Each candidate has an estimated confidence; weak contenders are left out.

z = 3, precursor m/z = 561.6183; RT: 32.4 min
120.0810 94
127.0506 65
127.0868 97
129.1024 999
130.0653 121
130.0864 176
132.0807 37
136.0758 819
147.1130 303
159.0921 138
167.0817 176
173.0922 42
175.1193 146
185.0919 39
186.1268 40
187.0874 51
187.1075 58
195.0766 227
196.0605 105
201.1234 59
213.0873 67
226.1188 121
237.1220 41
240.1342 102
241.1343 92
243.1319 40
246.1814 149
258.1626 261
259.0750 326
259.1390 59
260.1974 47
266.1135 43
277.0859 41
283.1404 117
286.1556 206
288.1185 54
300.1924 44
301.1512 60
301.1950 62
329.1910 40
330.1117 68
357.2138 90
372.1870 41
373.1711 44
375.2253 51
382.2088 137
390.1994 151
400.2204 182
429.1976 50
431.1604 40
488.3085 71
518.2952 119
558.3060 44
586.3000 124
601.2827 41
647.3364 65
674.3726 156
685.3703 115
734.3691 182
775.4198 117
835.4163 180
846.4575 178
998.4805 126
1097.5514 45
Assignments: y1 +K at 147.1130, y3 +NE at 390.1994, y4 +K at 518.2952, y5 +E at 647.3364, y6 +S at 734.3691, y7 +T at 835.4163, y8 +Y at 998.4805, y9 +V at 1097.5514, b3 +GDK at 301.1512, b4 +V at 400.2204, b5 +W at 586.3000, b6 +V at 685.3703, y1-H2O at 129.1024, y1-NH3 at 130.0864, y3-H2O at 372.1870, y3-NH3 at 373.1711, y3-NH3++ at 187.0874, b3-H2O at 283.1404, b4-H2O at 382.2088, a5 at 558.3060, Y immonium at 136.0758, W immonium at 159.0921
ID: GDKVWVYTSEKNEK
Assignment confidence: very strong, 99%
Monoisotopic mass: 1681.8312 Da
Precursor mass error: +1.1 ppm
Bond coverage: 10 of 13
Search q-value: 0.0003
Observed mass: 1681.833 Da

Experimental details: Enzymatic digestion was performed using trypsin. Instrument and fragmentation method: Q Exactive, HCD.